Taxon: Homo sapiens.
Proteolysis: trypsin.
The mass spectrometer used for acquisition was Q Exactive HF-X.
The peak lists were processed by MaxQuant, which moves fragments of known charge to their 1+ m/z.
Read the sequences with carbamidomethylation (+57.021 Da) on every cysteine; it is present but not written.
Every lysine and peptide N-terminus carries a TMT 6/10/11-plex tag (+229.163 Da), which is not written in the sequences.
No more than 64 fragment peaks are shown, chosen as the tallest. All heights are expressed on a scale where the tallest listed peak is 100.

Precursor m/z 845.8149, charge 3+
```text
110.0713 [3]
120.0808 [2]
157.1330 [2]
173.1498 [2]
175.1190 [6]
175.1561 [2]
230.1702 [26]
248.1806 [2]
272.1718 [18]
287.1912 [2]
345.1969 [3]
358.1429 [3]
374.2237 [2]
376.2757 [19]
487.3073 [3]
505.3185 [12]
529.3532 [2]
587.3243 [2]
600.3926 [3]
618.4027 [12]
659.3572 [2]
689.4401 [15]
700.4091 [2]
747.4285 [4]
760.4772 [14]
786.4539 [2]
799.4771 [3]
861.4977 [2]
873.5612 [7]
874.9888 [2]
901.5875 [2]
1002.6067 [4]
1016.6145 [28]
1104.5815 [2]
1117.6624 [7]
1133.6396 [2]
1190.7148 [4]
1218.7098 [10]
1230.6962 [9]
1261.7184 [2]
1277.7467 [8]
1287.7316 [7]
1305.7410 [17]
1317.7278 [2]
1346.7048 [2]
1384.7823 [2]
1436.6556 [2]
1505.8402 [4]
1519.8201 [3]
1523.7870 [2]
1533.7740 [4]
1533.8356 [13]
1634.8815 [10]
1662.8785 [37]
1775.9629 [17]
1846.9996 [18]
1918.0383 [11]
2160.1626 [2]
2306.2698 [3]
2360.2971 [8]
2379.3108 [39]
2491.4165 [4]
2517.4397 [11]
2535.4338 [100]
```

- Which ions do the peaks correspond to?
  y1 (376.2757), y2 (505.3185), y3 (618.4027), y4 (689.4401), y5 (760.4772), y6 (873.5612), y7 (1002.6067), y8 (1133.6396), y9 (1230.6962), y10 (1317.7278), y12 (1519.8201), b1 (287.1912), b2 (374.2237), b3 (487.3073), b5 (901.5875), b6 (1016.6145), b7 (1117.6624), b8 (1218.7098), b9 (1305.7410), b11 (1533.8356), b12 (1662.8785), b13 (1775.9629), b14 (1846.9996), b15 (1918.0383), b17 (2160.1626), y3-H2O (600.3926), b9-H2O (1287.7316), b10-H2O (1384.7823), a8 (1190.7148), a9 (1277.7467), a11 (1505.8402), a12 (1634.8815), precursor (2535.4338), int. PME (358.1429), intact tag (230.1702)

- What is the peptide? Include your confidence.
  GSLGKDTTSPMELAALEK
Match confidence: very strong
Close rivals: nothing close